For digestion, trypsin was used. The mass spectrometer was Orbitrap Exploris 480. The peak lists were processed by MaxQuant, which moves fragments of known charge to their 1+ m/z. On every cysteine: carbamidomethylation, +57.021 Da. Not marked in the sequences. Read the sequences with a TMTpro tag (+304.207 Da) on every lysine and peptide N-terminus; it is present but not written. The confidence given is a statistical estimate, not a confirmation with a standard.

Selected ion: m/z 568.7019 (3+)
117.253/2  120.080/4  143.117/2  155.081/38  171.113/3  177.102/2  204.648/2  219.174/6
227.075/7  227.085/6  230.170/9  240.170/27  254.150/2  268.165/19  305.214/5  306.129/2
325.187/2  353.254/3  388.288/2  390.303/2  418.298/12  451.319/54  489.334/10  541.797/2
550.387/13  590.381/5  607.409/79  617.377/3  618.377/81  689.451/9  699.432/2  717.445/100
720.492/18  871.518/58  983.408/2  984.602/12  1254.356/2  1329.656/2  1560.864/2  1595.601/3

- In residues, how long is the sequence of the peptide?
  11 amino acid residues.

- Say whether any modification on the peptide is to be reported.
  Negative.

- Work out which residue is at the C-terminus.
  Lysine, written K.

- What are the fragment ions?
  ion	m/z
y1+ +K	451.319
y2+ +V	550.387
y3+ +G	607.409
y4+ +I	720.492
b1+ +L	418.298
b2+ +A	489.334
b3+ +E	618.377
b4+ +V	717.445
b6+ +PG	871.518
b7+ +I	984.602
b4-H2O+	699.432
a1+	390.303
a3+	590.381
a4+	689.451
int. GI-CO	143.117
int. PG	155.081
int. GI	171.113
int. VPG	254.150
int. PGI	268.165
cleaved tag	305.214

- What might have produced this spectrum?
  LAEVPGIIGVK (near certain, 99%)

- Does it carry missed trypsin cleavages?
  Count: 0.